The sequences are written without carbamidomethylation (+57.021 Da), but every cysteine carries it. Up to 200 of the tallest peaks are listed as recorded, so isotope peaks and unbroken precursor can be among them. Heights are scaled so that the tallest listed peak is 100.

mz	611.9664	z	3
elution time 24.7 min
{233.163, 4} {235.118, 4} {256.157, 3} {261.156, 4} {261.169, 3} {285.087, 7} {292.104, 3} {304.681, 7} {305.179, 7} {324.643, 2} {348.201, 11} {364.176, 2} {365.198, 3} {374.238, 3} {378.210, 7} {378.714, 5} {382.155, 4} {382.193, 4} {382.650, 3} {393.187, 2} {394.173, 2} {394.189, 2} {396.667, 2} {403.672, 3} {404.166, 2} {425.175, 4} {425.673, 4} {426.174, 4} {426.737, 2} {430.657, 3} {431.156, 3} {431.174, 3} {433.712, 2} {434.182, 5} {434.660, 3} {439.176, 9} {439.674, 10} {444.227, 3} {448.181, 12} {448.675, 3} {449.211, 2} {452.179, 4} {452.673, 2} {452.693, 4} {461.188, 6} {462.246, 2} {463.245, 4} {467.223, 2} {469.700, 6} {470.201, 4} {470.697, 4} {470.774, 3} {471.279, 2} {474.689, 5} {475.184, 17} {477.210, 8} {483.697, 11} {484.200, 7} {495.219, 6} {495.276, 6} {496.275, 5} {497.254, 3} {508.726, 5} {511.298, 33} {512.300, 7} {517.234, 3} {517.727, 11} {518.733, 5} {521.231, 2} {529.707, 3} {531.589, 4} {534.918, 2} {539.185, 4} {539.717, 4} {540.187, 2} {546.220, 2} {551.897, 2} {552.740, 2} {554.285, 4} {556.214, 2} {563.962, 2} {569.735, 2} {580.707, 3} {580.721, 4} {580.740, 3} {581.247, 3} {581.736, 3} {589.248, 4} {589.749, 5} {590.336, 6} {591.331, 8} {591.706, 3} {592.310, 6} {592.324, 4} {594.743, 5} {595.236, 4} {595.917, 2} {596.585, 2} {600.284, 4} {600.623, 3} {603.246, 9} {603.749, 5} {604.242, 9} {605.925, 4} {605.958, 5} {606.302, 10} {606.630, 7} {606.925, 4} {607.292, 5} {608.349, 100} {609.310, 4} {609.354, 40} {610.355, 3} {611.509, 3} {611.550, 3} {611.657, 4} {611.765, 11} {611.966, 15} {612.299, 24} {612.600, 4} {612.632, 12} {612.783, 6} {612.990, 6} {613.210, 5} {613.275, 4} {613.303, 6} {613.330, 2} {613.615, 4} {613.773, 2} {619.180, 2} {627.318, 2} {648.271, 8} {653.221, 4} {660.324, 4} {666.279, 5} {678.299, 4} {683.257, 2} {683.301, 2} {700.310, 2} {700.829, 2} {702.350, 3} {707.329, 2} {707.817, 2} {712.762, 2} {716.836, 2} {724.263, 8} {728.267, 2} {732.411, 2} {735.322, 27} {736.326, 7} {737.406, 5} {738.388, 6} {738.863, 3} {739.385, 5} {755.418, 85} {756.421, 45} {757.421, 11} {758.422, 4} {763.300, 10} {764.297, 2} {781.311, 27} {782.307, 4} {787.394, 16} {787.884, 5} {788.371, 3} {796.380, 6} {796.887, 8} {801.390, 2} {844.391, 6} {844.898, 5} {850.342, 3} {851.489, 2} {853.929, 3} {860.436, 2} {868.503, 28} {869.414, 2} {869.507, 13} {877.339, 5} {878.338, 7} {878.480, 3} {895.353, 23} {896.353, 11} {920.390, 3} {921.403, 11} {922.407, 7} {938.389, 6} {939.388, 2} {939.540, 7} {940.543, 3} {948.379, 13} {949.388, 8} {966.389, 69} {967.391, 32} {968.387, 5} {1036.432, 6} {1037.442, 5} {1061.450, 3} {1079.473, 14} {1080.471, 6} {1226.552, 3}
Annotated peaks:
608.35  y5
755.42  y6
966.39  b9
756.42  y6 iso1
609.35  y5 iso1
511.30  y4
967.39  b9 iso1
868.50  y7
781.31  b7
612.30  precursor 3+ iso1
895.35  b8
475.18  b9-NH3 2+
611.97  precursor 3+
1079.47  b10
869.51  y7 iso1
948.38  b9-H2O
612.63  precursor 3+ iso2
448.18  b8 2+
896.35  b8 iso1
348.20  int PHI
483.70  b9 2+
757.42  y6 iso2
439.67  b8-NH3 2+
763.30  b7-H2O
439.18  b8-H2O 2+
591.33  y5-NH3
796.89  y14 2+ iso1
648.27  b6-H2O
477.21  b4-H2O
949.39  b9-H2O iso1
939.54  y8
512.30  y4 iso1
304.68  y5 2+
378.21  y6 2+
484.20  b9 2+ iso1
878.34  b8-NH3
796.38  y14 2+
938.39  a9
738.39  y6-NH3
844.39  b15 2+
495.22  b4
1080.47  b10 iso1
474.69  b9-H2O 2+
378.71  y6 2+ iso1
877.34  b8-H2O
605.96  precursor-H2O 3+
968.39  b9 iso2
666.28  b6
739.39  y6-NH3 iso1
844.90  b15 2+ iso1
235.12  int PH
261.16  y2
782.31  b7 iso1
758.42  y6 iso3
382.16  b7-H2O 2+
374.24  y3
610.36  y5 iso2
738.86  y13 2+
940.54  y8 iso1
256.16  y4 2+
382.65  b7-NH3 2+
1226.55  b11
1061.45  b10-H2O
462.25  int PHIN
764.30  b7-H2O iso1
467.22  a4
851.49  y7-NH3
324.64  b6-H2O 2+
939.39  a9 iso1
Possible identities:
* EIDHGNDNAIFPHINK | near certain, 99%
Molecular formula: C80H120N24O26
Calculated monoisotopic mass: 1832.8806 Da
Precursor mass error: -1.7 ppm
Explained intensity: 62%
Bonds covered: 13 of 15
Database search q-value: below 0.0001
Observed mass: 1832.877 Da

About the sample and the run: Species: Flavobacterium sp. F52. Sample conditions: strain: DSM2064 (UW101); material: whole cells; medium: minimal A medium with xyloglucan. The digest was prepared with trypsin. For these measurements the instrument was Orbitrap Fusion.